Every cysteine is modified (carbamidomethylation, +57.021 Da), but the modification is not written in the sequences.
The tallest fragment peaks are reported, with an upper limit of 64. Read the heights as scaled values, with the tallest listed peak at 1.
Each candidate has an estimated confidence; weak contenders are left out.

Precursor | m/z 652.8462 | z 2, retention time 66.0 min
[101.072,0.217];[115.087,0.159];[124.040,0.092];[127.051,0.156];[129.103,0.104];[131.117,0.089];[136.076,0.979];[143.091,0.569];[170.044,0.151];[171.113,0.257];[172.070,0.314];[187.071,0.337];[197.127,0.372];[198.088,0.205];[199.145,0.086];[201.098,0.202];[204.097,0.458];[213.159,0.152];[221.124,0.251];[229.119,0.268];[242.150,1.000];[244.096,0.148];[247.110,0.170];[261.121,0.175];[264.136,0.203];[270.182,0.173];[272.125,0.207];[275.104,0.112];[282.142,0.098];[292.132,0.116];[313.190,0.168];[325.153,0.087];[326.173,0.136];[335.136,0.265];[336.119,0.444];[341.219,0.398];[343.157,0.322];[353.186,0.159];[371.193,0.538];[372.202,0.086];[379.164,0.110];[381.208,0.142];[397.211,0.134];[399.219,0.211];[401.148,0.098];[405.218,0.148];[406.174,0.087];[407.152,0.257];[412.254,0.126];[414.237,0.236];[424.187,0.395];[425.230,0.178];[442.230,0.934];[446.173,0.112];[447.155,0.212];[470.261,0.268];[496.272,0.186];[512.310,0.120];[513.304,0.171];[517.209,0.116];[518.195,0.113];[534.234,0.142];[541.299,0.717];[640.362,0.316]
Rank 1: AAVEAVVLQYGNA, probability 0.50; AAVEAVVIQYGNA, probability 0.50
I/L variants: identical fragment masses.
Neutral mass: 1303.678 Da
Fragment ions (top candidate):
| m/z | ion |
|---|---|
| 204.097 | y(2) |
| 261.121 | y(3) |
| 424.187 | y(4) |
| 242.150 | b(3) |
| 371.193 | b(4) |
| 442.230 | b(5) |
| 541.299 | b(6) |
| 640.362 | b(7) |
| 187.071 | y(2)-NH3 |
| 244.096 | y(3)-NH3 |
| 406.174 | y(4)-H2O |
| 407.152 | y(4)-NH3 |
| 353.186 | b(4)-H2O |
| 115.087 | a(2) |
| 414.237 | a(5) |
| 513.304 | a(6) |
| 171.113 | internal-AV |
| 172.070 | internal-GN |
| 199.145 | internal-VV |
| 213.159 | internal-VL |
| 229.119 | internal-VE |
| 264.136 | internal-QY-CO |
| 270.182 | internal-AVV |
| 292.132 | internal-QY |
| 335.136 | internal-YGN |
| 341.219 | internal-VLQ |
| 101.072 | imm. Q |
| 136.076 | imm. Y |

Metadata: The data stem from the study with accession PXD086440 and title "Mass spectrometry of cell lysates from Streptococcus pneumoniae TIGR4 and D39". The study covers Streptococcus pneumoniae TIGR4 and Streptococcus pneumoniae D39. The sample: strain: D39; genotype: wild type; material: cell lysate; extract: size-exclusion fractions 4-5, >10 kDa, SDS-PAGE band. Proteins were proteolysed with trypsin. Source instrument: Q Exactive HF.